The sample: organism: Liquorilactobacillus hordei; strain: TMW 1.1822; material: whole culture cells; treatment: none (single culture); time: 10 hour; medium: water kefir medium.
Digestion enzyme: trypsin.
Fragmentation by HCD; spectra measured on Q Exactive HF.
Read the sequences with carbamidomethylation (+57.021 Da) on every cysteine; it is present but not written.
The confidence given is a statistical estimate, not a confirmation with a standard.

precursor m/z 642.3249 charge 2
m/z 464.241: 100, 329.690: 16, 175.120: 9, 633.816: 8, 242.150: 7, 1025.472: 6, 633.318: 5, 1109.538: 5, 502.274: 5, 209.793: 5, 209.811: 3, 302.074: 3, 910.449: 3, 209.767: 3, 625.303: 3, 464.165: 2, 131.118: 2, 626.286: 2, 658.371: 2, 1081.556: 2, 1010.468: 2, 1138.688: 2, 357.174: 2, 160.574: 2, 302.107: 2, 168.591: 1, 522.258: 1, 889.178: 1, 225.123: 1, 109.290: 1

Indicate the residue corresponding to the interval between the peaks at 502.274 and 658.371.
Delta = 156.097; match: arginine (R) (residue mass 156.101).

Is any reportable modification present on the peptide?
No.

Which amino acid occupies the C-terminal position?
That is arginine (R).

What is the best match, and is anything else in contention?
LQDGPDRGGNVR, 99%

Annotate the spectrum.
y(1) 175.120
y(5) 502.274
y(6) 658.371
y(6)++ 329.690
y(9)++ 464.241
b(2) 242.150
b(3) 357.174
b(6) 626.286
b(10) 1010.468
b(11) 1109.538
y(9)-NH3 910.449
y(10)-NH3 1025.472
b(2)-NH3 225.123
precursor-H2O++ 633.318
precursor-NH3++ 633.816